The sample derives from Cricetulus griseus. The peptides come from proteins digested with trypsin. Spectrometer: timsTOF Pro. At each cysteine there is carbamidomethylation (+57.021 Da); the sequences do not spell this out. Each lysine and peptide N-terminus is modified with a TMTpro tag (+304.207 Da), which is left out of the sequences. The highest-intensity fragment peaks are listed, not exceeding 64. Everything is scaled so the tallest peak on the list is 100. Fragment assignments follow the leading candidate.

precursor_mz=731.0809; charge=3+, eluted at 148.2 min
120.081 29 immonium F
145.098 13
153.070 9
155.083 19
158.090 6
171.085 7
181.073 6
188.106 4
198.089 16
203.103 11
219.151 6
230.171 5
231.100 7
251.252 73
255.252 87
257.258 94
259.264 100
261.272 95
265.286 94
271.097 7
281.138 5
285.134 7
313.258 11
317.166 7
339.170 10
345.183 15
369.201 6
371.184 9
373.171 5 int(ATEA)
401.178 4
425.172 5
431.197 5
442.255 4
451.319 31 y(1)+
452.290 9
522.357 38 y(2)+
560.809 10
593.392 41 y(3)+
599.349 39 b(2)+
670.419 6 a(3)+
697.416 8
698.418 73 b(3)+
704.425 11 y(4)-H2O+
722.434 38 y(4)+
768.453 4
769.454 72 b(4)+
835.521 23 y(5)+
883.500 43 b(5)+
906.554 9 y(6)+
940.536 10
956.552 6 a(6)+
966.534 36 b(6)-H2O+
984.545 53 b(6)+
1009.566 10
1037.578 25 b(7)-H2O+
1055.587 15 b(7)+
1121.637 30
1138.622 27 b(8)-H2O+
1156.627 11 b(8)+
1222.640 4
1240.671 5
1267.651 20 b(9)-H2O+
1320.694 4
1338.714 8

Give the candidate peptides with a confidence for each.
FFVANTATEALEAAK
Match confidence: firm

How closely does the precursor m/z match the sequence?
The calculated m/z is 731.0800, so the error is +1.2 ppm.

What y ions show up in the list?
y1, y2, y3, y4, y5 and y6.